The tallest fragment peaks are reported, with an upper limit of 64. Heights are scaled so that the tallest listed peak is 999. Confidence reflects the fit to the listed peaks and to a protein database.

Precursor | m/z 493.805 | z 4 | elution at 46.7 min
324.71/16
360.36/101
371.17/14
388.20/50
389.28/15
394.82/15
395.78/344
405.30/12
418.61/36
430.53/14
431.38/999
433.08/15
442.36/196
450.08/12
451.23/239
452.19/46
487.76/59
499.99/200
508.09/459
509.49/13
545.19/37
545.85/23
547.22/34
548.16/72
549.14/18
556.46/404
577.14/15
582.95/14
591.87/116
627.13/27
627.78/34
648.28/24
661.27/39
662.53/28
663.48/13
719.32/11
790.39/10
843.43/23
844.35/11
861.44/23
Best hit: [TMTpro]-SNAAAAALDK[TMTpro]K[TMTpro] (confidence 0.99)
Molecular formula: C68[13C]21H153N17[15N]6O25 | Calculated monoisotopic mass: 1971.1935 Da | Explained intensity: 74% | Backbone bonds with an ion: 7 of 10 | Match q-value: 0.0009
Peak assignments:
324.71/16 ?
360.36/101 b5++
371.17/14 ?
388.20/50 ?
389.28/15 ?
394.82/15 ?
395.78/344 b6++
405.30/12 ?
418.61/36 ?
430.53/14 ?
431.38/999 b7++
433.08/15 ?
442.36/196 y2++ or y7+++
450.08/12 ?
451.23/239 y1
452.19/46 y1 iso1
487.76/59 b8++
499.99/200 y3++
508.09/459 ?
509.49/13 ?
545.19/37 b9++
545.85/23 ?
547.22/34 ?
548.16/72 ?
549.14/18 ?
556.46/404 y4++
577.14/15 ?
582.95/14 ?
591.87/116 y5++
627.13/27 ?
627.78/34 ?
648.28/24 b4
661.27/39 ?
662.53/28 ?
663.48/13 ?
719.32/11 ?
790.39/10 ?
843.43/23 b7-H2O
844.35/11 b7-H2O iso1
861.44/23 b7

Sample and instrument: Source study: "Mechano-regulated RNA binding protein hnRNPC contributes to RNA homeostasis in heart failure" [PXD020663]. Sample source (organism): Homo sapiens. Cleaved with trypsin. Instrument: Orbitrap Fusion Lumos; fragmentation: CID. Expect fragment mass errors of up to 0.5 m/z.